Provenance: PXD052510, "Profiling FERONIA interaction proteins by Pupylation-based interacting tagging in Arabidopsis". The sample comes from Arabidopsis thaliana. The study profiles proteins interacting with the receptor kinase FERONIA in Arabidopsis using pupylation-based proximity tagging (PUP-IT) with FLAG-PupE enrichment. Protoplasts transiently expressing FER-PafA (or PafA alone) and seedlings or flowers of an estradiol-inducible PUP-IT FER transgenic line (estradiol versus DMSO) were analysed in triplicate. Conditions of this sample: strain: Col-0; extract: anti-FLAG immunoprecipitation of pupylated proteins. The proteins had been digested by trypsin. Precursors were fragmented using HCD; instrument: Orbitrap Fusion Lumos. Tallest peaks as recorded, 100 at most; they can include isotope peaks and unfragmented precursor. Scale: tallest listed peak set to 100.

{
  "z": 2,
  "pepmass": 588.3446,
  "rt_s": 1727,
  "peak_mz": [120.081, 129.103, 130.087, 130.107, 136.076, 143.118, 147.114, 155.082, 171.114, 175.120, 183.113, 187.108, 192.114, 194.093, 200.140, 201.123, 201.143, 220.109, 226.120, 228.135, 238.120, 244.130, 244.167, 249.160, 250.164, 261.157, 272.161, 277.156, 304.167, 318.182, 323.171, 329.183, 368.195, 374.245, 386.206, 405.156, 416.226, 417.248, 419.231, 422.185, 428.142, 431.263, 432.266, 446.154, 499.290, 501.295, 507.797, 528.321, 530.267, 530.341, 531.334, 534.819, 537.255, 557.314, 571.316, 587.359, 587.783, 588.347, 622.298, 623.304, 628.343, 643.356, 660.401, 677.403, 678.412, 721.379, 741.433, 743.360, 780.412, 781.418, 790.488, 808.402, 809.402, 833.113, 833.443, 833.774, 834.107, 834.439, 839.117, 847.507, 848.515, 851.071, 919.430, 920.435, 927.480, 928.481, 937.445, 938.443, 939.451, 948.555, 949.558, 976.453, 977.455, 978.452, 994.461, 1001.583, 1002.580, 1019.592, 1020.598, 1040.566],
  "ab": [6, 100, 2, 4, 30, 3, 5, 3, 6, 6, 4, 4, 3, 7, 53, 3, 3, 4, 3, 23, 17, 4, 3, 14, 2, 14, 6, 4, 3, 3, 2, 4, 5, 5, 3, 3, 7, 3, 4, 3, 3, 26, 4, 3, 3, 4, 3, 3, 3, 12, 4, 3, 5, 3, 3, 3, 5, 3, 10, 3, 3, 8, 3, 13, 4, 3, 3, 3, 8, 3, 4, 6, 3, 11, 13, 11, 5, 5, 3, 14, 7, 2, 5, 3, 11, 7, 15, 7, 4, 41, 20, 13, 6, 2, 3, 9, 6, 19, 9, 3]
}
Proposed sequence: [+57.0215]-VATGLFVGLNK (very likely)
Chemical formula: C54H90N14O15
Calculated mass: 1174.6710 Da
Error: +3.1 ppm
Share of listed intensity explained: 56%
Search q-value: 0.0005
Order taken from the database: F6-V7
Peaks accounted for:
- immonium F, 120.081
- a(1), 129.103
- y(1)-17, 130.087
- a(1) isotope, 130.107
- internal GL-28, 143.118
- y(1), 147.114
- internal GL, 171.114
- a(2), 200.140
- a(2) isotope, 201.143
- b(2), 228.135
- y(2)-17, 244.130
- y(2), 261.157
- internal TGL, 272.161
- internal FVG, 304.167
- internal GLF, 318.182
- b(3), 329.183
- b(4)-18, 368.195
- y(3), 374.245
- b(4), 386.206
- internal GLFV, 417.248
- internal TGLF, 419.231
- y(4), 431.263
- y(4) isotope, 432.266
- b(5), 499.290
- y(10)-18^2, 501.295
- precursor^2, 588.347
- b(6)-18, 628.343
- y(6), 677.403
- y(6) isotope, 678.412
- y(7), 790.488
- y(8), 847.507
- y(8) isotope, 848.515
- y(9), 948.555
- y(9) isotope, 949.558
- y(10)-18, 1001.583
- y(10)-18 isotope, 1002.580
- y(10), 1019.592
- y(10) isotope, 1020.598